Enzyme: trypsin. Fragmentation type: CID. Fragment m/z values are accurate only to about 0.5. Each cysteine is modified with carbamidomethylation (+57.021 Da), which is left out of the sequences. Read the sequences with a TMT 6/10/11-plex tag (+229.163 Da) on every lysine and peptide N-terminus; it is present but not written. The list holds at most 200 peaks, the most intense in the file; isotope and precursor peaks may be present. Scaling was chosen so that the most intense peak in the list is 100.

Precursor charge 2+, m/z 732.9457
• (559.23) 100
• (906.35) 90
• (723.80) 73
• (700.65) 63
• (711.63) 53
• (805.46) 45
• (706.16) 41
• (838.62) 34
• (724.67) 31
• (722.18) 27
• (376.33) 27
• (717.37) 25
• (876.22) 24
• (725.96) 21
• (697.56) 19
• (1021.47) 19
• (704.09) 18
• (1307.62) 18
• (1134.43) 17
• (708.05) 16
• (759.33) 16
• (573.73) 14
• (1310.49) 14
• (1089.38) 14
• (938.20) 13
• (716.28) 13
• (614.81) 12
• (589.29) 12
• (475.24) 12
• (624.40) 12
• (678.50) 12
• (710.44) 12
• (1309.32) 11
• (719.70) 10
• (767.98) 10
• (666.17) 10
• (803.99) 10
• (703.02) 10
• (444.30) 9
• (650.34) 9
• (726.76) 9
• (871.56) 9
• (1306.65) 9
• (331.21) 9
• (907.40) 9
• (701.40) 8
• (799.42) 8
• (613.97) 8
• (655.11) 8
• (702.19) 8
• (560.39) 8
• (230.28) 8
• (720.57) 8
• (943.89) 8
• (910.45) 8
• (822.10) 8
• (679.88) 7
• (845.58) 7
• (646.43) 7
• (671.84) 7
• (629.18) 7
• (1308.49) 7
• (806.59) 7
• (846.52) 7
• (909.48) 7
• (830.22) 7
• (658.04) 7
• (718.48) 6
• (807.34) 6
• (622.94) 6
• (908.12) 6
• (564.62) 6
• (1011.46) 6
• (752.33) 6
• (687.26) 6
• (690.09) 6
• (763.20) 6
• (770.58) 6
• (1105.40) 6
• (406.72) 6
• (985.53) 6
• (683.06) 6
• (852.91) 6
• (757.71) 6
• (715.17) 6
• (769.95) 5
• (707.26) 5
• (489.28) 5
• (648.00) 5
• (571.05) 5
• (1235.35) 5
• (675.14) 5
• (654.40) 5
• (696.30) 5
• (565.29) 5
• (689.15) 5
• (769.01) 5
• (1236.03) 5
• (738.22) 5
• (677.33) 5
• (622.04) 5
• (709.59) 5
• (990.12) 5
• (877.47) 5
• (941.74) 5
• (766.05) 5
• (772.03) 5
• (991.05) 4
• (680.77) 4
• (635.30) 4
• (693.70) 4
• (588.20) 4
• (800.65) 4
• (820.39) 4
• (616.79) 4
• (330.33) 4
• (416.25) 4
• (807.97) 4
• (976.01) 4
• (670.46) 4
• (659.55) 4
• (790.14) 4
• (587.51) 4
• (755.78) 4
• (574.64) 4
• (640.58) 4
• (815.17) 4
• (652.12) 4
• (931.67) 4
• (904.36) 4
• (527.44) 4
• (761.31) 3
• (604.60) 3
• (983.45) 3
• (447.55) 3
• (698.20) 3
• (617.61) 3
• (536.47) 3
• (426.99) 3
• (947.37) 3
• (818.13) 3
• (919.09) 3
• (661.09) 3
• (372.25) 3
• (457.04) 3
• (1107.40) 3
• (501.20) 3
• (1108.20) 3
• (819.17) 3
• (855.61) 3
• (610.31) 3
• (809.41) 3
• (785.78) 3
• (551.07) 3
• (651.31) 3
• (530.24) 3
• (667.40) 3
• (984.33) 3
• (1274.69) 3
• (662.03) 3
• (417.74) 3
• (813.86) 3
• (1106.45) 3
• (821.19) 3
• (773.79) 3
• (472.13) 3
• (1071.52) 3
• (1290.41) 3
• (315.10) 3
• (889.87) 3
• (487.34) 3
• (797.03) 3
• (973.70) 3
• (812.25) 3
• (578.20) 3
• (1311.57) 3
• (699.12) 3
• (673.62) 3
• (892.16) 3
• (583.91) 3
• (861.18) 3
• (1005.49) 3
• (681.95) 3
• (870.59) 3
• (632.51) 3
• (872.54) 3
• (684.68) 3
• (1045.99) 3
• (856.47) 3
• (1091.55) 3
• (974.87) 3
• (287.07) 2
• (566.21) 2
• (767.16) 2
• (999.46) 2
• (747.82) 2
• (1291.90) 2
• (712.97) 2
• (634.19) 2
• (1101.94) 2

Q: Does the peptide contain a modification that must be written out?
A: No, there is none to report.

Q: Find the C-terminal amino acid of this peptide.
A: K, that is, lysine.

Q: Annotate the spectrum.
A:
331.21 b1
376.33 y1
444.30 b2
475.24 y2
559.23 b3
560.39 b3 M+1
589.29 y3
706.16 b4
707.26 b4 M+1
723.80 prec-H2O²⁺
759.33 y5
763.20 b5
876.22 b6
906.35 y6
907.40 y6 M+1
1021.47 y7
1089.38 b8
1134.43 y8

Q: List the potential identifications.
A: TLDFGLNVK (0.99)

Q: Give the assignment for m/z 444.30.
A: The identity of the m/z 444.30 peak is b2: the first 2 residues (TL), charge 1+.

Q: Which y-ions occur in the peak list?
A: y1, y2, y3, y5, y6, y7 and y8.

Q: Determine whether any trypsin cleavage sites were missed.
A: None present.

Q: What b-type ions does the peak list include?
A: b1, b2, b3, b4, b5, b6 and b8.